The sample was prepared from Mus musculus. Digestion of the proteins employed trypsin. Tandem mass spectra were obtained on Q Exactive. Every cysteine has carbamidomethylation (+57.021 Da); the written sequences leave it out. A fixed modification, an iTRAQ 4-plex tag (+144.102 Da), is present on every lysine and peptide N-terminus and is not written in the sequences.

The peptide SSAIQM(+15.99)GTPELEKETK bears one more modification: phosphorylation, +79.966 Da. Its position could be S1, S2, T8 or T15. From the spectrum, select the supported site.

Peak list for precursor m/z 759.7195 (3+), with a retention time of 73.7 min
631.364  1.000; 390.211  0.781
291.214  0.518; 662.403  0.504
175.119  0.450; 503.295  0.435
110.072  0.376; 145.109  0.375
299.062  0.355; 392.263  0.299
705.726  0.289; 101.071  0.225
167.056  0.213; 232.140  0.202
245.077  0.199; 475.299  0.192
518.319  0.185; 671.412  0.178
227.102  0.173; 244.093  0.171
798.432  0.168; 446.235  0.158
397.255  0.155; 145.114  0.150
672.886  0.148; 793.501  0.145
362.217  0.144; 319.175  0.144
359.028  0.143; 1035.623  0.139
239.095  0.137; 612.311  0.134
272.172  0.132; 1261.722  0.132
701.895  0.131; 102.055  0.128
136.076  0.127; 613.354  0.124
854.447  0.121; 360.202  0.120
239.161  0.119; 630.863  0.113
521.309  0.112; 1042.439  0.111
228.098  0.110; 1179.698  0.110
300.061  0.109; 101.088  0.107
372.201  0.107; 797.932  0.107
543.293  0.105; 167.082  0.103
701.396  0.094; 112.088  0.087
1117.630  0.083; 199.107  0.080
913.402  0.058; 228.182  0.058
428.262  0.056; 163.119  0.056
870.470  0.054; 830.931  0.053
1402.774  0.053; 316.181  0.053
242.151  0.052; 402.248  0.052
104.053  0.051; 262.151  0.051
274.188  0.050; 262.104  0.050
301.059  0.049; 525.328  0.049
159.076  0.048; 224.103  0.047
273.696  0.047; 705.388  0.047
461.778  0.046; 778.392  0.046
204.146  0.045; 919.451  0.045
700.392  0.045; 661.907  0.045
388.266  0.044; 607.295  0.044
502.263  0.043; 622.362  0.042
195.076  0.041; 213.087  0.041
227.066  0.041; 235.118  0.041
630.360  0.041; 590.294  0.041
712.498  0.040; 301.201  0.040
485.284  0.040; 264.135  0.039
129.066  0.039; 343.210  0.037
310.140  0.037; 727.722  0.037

b2 at 319.175, b3 at 390.211 and b6 at 778.392: consistent with T8, not with S2. Judged by b1 at 232.140, b2 at 319.175 and b3 at 390.211, the fit is to T8 and not to S1. With the modification on T8 there is a fit to y2 at 392.263, y4(2+) at 397.255 and y6(2+) at 518.319; with it on T15 there is not. Site = T8; peptide = SSAIQM(+15.99)GT(+79.97)PELEKETK.

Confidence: near certain
Ion assignments: 101.07 (immonium Q); 102.06 (immonium E); 104.05 (immonium M); 145.11 (intact tag); 204.15 (a1); 232.14 (b1); 274.19 (y1-NH3); 291.21 (y1); 319.18 (b2); 362.22 (a3); 372.20 (b3-H2O); 390.21 (b3); 392.26 (y2); 397.26 (y4(2+)); 461.78 (y5(2+)); 475.30 (a4); 485.28 (b4-H2O); 503.30 (b4); 518.32 (y6(2+)); 521.31 (y3); 613.35 (b5-H2O); 622.36 (y8-H2O(2+)); 631.36 (b5); 672.89 (y9-H3PO4(2+)); 701.40 (y10-H3PO4(2+)); 701.90 (y10-H3PO4(2+)+i); 778.39 (b6); 793.50 (y4); 870.47 (int PELEKE); 1035.62 (y6); 1261.72 (y8)